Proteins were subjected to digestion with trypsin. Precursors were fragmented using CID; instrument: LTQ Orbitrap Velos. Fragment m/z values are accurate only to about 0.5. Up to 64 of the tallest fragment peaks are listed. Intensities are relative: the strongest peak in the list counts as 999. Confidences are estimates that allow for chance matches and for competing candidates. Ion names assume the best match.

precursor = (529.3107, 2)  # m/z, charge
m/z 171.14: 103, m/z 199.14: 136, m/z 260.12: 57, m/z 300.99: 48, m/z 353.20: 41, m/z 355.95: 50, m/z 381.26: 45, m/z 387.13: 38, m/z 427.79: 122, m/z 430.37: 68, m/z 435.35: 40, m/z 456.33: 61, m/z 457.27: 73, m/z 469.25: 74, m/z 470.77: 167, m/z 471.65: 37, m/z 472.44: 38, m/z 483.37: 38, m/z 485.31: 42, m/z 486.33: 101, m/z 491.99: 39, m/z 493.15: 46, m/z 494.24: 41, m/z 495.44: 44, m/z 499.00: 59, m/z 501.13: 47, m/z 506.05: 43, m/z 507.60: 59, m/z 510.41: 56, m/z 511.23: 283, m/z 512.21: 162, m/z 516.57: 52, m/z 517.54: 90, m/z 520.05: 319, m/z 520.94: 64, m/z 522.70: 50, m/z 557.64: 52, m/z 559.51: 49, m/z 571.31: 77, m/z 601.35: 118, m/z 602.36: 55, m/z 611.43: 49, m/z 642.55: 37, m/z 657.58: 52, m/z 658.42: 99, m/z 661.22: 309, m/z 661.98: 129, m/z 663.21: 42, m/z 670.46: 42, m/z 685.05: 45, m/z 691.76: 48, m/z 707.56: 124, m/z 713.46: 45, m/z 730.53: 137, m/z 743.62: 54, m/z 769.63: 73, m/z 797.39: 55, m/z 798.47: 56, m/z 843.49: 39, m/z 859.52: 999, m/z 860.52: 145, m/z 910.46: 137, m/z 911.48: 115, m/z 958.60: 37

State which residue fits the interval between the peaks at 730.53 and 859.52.
The residue matching the gap of 128.99 is glutamate (E), residue mass 129.04.

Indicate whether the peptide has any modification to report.
No.

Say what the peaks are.
859.52: y7, 520.05: precursor-H2O^2, 470.77: y8-H2O^2, 860.52: y7 13C, 730.53: y6, 199.14: b2, 601.35: y5, 171.14: a2, 486.33: y4, 457.27: b4, 260.12: y2, 798.47: b7, 602.36: y5 13C, 713.46: y6-NH3, 958.60: y8

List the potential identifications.
VVEEDLILK (prob. 99%)

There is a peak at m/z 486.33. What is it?
The peak at m/z 486.33 belongs to y4, i.e. the last 4 residues (LILK), charge 1+.

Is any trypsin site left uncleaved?
Zero missed sites.

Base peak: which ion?
Assignment for m/z 859.52: y7, i.e. the last 7 residues (EEDLILK), charge 1+.

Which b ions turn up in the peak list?
b2, b4 and b7.